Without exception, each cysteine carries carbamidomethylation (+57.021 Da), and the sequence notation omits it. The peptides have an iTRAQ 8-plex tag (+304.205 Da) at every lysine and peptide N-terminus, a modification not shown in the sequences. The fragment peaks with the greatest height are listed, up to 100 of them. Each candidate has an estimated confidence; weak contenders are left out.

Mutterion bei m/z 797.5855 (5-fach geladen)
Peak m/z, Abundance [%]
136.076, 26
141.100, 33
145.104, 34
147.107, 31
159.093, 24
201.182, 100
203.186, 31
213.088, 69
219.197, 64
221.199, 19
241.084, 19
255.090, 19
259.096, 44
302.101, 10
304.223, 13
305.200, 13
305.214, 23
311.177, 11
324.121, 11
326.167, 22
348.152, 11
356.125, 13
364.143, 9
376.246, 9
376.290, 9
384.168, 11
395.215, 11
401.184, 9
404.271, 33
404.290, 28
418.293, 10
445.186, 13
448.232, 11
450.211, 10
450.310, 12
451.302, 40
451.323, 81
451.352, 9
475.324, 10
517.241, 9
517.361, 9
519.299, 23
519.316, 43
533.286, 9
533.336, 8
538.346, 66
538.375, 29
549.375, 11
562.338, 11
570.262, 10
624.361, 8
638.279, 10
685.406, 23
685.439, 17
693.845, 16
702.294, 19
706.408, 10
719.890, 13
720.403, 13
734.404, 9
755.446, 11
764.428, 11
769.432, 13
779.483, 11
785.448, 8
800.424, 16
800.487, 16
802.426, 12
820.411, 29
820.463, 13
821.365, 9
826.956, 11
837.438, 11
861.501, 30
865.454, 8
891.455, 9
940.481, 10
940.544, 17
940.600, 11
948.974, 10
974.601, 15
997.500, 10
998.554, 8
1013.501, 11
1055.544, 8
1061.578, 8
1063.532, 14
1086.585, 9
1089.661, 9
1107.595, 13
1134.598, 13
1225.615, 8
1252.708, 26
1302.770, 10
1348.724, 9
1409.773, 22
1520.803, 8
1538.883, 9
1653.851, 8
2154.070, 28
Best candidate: VDWDKWVDEDEEEGAGEPDLGGM(ox)DFSK [very high]
Elemental formula: C153[13C]21H259N40[15N]3O61S
Monoisotopic mass: 3982.8823 Da
Bond coverage: 13 of 26
Stretches of unproven order: V1-D2, W3-D4, E12-E17, P18-D24
Explained peaks: 159.09 -> imm. W | 305.21 -> tag ion | 326.17 -> internal PDL | 376.29 -> a1 | 401.18 -> internal WVD | 451.32 -> y1 | 519.32 -> b2 | 538.35 -> y2 | 685.41 -> y3 | 693.85 -> y10(2+) | 719.89 -> b6(2+) | 769.43 -> b7(2+) | 820.41 -> b4 | 826.96 -> b8(2+) | 891.46 -> b9(2+) | 940.48 -> b10-NH3(2+) | 948.97 -> b10(2+) | 1013.50 -> b11(2+) | 1252.71 -> b5

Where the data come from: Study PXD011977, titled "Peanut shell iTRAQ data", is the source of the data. This one is from Arachis hypogaea. Experimental condition: run type: fraction series; material: shell; extract: high-pH reversed-phase peptide fraction; itraq channels: mixed treatment conditions. Protease used: trypsin. Which instrument? TripleTOF 5600.